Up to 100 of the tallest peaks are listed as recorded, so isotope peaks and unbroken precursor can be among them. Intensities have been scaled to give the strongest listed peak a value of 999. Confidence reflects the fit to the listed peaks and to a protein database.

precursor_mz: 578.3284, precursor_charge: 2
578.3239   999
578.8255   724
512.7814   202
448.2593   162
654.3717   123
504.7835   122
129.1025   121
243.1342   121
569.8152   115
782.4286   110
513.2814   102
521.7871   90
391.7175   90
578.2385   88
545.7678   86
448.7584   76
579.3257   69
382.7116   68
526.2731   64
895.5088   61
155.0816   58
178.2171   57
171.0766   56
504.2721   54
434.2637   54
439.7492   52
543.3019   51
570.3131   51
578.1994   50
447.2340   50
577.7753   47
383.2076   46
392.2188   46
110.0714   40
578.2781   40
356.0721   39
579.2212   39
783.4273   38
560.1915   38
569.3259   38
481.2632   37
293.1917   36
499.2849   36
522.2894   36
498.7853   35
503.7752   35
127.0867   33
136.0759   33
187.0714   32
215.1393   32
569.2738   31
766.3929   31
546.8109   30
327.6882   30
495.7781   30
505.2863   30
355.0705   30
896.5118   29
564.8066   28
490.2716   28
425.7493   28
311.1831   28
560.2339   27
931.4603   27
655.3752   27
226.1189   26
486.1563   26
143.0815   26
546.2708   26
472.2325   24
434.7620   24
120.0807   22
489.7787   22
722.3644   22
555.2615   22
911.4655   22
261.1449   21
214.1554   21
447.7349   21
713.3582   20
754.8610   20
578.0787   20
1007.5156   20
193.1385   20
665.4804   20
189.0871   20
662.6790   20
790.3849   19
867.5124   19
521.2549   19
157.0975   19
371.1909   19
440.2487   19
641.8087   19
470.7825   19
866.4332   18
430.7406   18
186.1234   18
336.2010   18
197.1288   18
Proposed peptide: GPRSQKQLEL
Confidence: 0.99
Other candidates: none found
Mods: none
Molecular formula: C49H86N16O16
Monoisotopic mass: 1154.6408 Da
Precursor error: +1.3 ppm
Bonds covered: 7 of 9
Protein's organism: Homo sapiens
Precursor neutral mass: 1154.642 Da
What each peak is: 261.1449 is y2 +EL, 155.0816 is b2 +GP, 311.1831 is b3 +R, 526.2731 is b5 +SQ, 654.3717 is b6 +K, 327.6882 is b6 2+, 782.4286 is b7 +Q, 391.7175 is b7 2+, 895.5088 is b8 +L, 448.2593 is b8 2+, 512.7814 is b9 2+ +E, 243.1342 is y2-H2O, 382.7116 is b7-H2O 2+, 383.2076 is b7-NH3 2+, 439.7492 is b8-NH3 2+, 503.7752 is b9-H2O 2+, 504.2721 is b9-NH3 2+, 127.0867 is a2, 867.5124 is a8, 569.3259 is precursor-H2O 2+, 569.8152 is precursor-NH3 2+, 371.1909 is int. QLE, 499.2849 is int. KQLE, 392.2188 is b7 2+ iso1, 440.2487 is b8-NH3 2+ iso1, 448.7584 is b8 2+ iso1, 513.2814 is b9 2+ iso1, 570.3131 is precursor-NH3 2+ iso1, 655.3752 is b6 iso1, 783.4273 is b7 iso1, 896.5118 is b8 iso1

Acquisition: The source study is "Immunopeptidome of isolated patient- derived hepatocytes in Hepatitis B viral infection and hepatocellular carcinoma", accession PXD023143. Sample species: Homo sapiens. Sample conditions: extract: HLA-I bound peptides (immunoprecipitation). Prep note: protease digestion skipped. Recorded with HCD fragmentation (instrument: Orbitrap Fusion Lumos).